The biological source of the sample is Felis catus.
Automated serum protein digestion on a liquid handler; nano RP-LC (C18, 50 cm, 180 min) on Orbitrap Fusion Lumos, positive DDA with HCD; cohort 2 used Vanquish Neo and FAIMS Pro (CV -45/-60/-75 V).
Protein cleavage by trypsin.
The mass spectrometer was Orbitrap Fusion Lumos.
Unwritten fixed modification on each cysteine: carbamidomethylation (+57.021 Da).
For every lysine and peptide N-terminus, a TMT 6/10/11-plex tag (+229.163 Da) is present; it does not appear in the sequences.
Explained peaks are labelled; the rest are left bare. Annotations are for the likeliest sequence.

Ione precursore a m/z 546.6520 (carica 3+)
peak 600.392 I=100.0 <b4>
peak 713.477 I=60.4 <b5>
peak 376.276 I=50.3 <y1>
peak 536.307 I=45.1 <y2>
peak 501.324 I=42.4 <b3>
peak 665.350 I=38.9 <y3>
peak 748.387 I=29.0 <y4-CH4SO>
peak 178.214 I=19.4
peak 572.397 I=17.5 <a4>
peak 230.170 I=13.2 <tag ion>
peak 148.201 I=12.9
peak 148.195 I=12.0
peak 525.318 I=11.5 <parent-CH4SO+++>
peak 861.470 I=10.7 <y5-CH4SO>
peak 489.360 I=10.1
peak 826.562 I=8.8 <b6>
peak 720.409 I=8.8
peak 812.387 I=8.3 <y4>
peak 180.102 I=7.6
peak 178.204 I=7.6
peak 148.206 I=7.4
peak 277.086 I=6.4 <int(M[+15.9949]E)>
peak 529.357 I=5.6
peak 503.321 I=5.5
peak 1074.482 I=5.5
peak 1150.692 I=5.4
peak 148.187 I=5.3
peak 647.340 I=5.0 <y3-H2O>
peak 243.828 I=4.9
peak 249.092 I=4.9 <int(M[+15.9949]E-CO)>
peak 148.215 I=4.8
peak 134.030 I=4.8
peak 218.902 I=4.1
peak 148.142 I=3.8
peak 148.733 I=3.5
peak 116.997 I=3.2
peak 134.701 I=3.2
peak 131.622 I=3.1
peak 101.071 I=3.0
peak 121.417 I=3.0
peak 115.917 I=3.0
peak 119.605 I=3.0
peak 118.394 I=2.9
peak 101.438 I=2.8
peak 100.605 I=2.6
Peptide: TLGVIIM[+15.9949]ECK
ID confidence: very strong, 99%
Next best: none
Mods: oxidation on M7; Bonds covered: 7 of 9; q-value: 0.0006; Source protein: Sushi domain-containing protein (CFH, A0ABI7ZF47); Location: 58-67; Protein's organism: Felis catus; Measured neutral mass: 1636.934 Da